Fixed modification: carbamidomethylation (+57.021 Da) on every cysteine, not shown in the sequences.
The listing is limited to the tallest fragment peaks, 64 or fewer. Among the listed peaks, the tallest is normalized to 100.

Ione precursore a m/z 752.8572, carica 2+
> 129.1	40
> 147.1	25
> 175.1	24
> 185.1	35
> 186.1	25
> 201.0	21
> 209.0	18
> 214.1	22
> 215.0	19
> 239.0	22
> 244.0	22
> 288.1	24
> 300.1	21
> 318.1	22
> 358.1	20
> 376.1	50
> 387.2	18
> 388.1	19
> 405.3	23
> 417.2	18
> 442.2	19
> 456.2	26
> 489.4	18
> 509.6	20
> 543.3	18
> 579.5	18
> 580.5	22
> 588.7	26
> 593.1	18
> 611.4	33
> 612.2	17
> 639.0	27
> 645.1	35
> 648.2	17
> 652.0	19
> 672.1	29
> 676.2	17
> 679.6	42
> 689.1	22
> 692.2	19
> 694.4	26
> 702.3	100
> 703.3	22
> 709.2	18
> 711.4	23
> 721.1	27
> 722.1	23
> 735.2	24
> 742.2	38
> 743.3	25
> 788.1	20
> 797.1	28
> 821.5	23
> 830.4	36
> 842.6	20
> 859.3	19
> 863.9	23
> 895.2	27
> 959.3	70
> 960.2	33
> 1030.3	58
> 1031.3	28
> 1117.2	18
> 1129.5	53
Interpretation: VEM[+15.9949]VAEQGGGNEIR, 0.99
Calculated monoisotopic mass: 1503.6988 Da
Share of listed intensity explained: 36%
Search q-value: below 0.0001
Protein: LD25151p (Zif, Q9VI24)
Residues: 371-384
Order not fixed by the main ion series: V1-E2, G9-N11
Assignments: 175.1 y1, 201.0 a2, 288.1 y2, 358.1 b3-H2O, 376.1 b3, 417.2 y3, 639.0 y12²⁺, 645.1 y6, 702.3 y7, 703.3 y7 M+1, 830.4 y8, 959.3 y9, 960.2 y9 M+1, 1030.3 y10, 1031.3 y10 M+1, 1129.5 y11

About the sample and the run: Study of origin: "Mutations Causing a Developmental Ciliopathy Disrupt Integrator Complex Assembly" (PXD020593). The study's record names Drosophila melanogaster and Homo sapiens. Conditions of this sample: strain: S2. The digest was prepared with trypsin. Instrument: Orbitrap Fusion. Fragment masses are of low resolution, good to about 0.5 m/z.